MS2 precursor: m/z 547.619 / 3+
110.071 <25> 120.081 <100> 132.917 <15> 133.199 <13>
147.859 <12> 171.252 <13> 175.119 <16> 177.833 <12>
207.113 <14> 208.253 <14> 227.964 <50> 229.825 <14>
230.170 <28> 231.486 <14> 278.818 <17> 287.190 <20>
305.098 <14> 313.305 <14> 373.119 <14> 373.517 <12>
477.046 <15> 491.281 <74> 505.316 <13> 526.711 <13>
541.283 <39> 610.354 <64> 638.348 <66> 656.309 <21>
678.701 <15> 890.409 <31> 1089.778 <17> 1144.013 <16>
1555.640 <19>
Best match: [TMT6plex]-GFGFLSFDTHQR [0.99]
Molecular formula: C73[13C]4H110N19[15N]O20 | Calculated monoisotopic mass: 1639.8310 Da | Neutral mass: 1639.835 Da | Order not shown by the fragments: F2-G3, S6-F7, T9-Q11
Peak identities:
120.081 → F immonium
491.281 → b3
638.348 → b4
610.354 → a4
541.283 → y4
890.409 → y7
230.170 → whole tag
110.071 → H immonium
656.309 → y5
287.190 → b1
175.119 → y1

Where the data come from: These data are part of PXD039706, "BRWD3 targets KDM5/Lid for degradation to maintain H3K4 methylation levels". Material from Drosophila melanogaster was analysed. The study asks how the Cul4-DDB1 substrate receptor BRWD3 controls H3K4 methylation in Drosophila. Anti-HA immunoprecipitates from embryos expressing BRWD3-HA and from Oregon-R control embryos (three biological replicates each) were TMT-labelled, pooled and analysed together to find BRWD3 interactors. Experimental condition: material: embryos; time: 18-24 h after egg laying; extract: anti-HA immunoprecipitation; mixed conditions: BRWD3-HA IP and Oregon-R control IP, 3 replicates each. Peptides were produced with trypsin as the protease. Instrument: Orbitrap Fusion; fragmentation: HCD.